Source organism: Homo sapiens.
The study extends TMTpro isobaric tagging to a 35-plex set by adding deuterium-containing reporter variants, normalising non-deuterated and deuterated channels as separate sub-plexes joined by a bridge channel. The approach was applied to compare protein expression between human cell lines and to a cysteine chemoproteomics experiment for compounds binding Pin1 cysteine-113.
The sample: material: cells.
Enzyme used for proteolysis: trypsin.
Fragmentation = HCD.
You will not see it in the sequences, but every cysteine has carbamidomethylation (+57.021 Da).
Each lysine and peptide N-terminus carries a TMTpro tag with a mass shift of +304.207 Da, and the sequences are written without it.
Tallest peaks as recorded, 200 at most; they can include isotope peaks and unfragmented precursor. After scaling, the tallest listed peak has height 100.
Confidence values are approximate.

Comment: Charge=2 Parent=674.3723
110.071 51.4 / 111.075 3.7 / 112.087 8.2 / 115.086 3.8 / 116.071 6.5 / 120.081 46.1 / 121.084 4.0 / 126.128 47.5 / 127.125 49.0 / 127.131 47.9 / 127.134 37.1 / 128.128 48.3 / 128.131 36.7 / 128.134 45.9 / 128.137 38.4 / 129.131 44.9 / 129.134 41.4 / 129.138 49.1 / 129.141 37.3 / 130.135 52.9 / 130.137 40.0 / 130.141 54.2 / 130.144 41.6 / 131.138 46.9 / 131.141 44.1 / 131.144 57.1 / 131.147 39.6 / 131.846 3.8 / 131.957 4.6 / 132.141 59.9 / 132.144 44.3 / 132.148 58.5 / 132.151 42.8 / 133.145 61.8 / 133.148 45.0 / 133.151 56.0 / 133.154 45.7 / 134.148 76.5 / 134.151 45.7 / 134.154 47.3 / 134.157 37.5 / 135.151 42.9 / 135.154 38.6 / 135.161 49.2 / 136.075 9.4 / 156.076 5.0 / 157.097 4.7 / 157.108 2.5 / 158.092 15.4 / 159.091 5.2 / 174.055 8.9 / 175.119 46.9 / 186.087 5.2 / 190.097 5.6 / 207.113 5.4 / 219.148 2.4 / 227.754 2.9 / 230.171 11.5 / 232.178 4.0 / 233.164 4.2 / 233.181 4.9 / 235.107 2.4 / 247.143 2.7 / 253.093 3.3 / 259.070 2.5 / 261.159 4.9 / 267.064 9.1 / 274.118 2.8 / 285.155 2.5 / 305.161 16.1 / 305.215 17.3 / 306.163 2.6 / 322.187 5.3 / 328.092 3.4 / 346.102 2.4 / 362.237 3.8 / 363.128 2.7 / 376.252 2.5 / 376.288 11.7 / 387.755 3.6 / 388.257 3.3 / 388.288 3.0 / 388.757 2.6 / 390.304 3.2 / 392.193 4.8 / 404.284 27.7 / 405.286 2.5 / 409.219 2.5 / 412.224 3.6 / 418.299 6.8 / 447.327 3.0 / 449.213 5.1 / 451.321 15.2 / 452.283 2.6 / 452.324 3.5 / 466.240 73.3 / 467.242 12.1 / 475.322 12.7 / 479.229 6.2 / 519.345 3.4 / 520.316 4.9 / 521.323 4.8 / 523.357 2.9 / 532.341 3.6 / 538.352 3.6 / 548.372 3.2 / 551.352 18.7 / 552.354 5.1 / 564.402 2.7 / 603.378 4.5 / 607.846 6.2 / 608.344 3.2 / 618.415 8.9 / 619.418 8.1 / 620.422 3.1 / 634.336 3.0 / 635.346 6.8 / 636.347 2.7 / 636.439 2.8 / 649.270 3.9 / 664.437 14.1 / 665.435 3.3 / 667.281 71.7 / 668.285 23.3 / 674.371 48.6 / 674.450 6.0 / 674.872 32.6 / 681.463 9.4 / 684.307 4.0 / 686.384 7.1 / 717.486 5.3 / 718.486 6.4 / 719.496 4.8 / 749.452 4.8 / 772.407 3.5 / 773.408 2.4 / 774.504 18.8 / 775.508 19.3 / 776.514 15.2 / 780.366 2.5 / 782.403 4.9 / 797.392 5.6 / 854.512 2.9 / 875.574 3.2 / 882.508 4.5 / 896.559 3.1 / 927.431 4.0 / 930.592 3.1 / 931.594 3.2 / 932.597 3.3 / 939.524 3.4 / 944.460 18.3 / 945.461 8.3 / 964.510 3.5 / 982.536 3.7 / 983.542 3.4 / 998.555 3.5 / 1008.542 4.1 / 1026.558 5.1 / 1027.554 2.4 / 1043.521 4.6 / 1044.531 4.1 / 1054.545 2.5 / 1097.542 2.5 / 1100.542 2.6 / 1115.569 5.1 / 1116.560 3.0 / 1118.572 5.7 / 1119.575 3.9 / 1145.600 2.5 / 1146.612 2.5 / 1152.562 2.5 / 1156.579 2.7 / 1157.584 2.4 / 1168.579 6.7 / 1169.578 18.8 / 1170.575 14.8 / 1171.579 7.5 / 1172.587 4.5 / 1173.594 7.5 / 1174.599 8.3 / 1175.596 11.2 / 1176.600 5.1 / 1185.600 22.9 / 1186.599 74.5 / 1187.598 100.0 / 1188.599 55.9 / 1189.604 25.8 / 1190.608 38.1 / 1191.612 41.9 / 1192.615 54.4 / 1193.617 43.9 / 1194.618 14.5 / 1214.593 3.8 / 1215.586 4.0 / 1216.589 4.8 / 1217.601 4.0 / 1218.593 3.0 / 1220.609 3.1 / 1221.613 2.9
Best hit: VFLW(+31.99)GSFR - fairly high
Formula: C59[13C]7H95N13[15N]2O15
Calculated mass: 1346.7308 Da
Precursor mass error: -0.5 ppm
Bond coverage: 7 of 7
Protein: Regulator of chromosome condensation (RCC1, P18754)
Location: 140-147
Residues the ladder does not order: none
Explained peaks:
175.119  y1 +R
322.187  y2 +F
409.219  y3 +S
466.240  y4 +G
684.307  y5 +W(+31.99)
797.392  y6 +L
944.460  y7 +F
404.284  b1 +V
551.352  b2 +F
664.437  b3 +L
882.508  b4 +W(+31.99)
939.524  b5 +G
1026.558  b6 +S
157.108  y1-H2O
158.092  y1-NH3
305.161  y2-NH3
392.193  y3-NH3
449.213  y4-NH3
667.281  y5-NH3
780.366  y6-NH3
927.431  y7-NH3
1008.542  b6-H2O
376.288  a1
523.357  a2
636.439  a3
854.512  a4
674.371  precursor 2+
363.128  int. W(+31.99)GS
479.229  int. FLW(+31.99)
112.087  imm. R-NH3
120.081  imm. F
159.091  imm. W
305.215  whole tag
126.128  reporter ion
127.125  reporter ion
127.131  reporter ion
127.134  reporter ion
128.128  reporter ion
128.131  reporter ion
128.134  reporter ion
128.137  reporter ion
129.131  reporter ion
129.134  reporter ion
129.138  reporter ion
129.141  reporter ion
130.135  reporter ion
130.137  reporter ion
130.141  reporter ion
130.144  reporter ion
131.138  reporter ion
131.141  reporter ion
131.144  reporter ion
131.147  reporter ion
132.141  reporter ion
132.144  reporter ion
132.148  reporter ion
132.151  reporter ion
133.145  reporter ion
133.148  reporter ion
133.151  reporter ion
133.154  reporter ion
134.148  reporter ion
134.151  reporter ion
134.154  reporter ion
134.157  reporter ion
135.151  reporter ion
135.154  reporter ion
135.161  reporter ion
121.084  imm. F iso1
306.163  y2-NH3 iso1
405.286  b1 iso1
467.242  y4 iso1
552.354  b2 iso1
665.435  b3 iso1
668.285  y5-NH3 iso1
674.872  precursor 2+ iso1
945.461  y7 iso1
1027.554  b6 iso1